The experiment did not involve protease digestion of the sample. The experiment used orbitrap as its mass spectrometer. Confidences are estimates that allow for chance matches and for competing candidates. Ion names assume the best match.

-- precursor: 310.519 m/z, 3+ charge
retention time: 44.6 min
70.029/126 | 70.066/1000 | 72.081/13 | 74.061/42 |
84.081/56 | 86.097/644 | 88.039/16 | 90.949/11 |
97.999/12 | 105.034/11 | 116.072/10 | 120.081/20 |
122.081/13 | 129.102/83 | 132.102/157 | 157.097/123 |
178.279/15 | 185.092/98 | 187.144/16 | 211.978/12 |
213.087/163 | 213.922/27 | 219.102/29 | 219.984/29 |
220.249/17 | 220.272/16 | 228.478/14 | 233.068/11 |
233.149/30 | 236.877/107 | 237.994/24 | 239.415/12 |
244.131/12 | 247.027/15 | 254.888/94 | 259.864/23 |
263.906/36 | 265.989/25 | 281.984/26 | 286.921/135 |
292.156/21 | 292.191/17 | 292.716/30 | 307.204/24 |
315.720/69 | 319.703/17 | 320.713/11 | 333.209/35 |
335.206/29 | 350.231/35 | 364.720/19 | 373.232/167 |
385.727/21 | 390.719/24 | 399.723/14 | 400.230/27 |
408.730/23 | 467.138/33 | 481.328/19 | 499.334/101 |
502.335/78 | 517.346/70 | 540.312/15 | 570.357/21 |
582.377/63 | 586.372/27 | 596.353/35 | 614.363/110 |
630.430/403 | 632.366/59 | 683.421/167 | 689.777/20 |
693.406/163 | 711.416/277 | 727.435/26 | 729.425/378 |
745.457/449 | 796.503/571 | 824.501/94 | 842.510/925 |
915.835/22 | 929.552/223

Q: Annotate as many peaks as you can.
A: 70.066: Imm-P | 74.061: Imm-T | 84.081: Imm-K-NH3 | 86.097: Imm-L/I | 88.039: Imm-D | 132.102: y1 | 157.097: a2 | 185.092: b2 | 213.087: internal-PD | 233.149: y2 | 244.131: internal-DK | 307.204: y5-NH3++ | 315.720: y5++ | 364.720: y6-NH3++ | 373.232: y6++ | 390.719: b7-H2O++ | 399.723: b7++ | 400.230: internal-DKR | 499.334: internal-KRLT | 502.335: y4 | 630.430: y5 | 711.416: internal-PDKRLT | 745.457: y6 | 824.501: y7-H2O | 842.510: y7

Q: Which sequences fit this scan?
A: SPDKRLTL
Probability: 0.98